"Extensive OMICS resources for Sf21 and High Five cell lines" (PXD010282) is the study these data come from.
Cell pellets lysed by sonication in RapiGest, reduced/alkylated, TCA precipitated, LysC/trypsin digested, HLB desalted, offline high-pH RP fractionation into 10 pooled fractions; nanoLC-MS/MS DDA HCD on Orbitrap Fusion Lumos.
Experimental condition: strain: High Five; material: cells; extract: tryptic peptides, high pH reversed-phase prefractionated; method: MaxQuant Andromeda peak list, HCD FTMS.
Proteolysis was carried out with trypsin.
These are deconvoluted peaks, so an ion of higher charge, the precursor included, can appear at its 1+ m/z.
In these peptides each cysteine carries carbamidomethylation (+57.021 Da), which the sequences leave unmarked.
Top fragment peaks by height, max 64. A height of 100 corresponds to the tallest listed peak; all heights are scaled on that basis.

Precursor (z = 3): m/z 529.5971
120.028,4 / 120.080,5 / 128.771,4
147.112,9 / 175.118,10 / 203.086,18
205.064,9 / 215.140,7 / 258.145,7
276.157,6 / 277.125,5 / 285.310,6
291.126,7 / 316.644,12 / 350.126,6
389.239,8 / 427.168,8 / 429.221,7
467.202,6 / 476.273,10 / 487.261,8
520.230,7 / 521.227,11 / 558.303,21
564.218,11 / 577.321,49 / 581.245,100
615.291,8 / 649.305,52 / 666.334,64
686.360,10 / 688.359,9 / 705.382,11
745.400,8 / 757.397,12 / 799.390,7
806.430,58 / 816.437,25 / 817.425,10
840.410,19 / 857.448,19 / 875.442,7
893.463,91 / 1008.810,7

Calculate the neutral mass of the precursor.
Computed: 1585.769 Da. Method: (m/z − 1.00728) × 3.

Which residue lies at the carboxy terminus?
Lysine, K.

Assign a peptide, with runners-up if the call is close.
1) TNHNNISTQTSLEK | 99%

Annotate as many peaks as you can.
y1+ 147.11, y2-H2O+ 258.15, y2+ 276.16, b5++ 291.13, y3+ 389.24, b4+ 467.20, y4+ 476.27, b5-NH3+ 564.22, y5+ 577.32, b5+ 581.25, y6-NH3+ 688.36, y6+ 705.38, y7+ 806.43, y8+ 893.46

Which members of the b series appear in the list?
b4 and b5.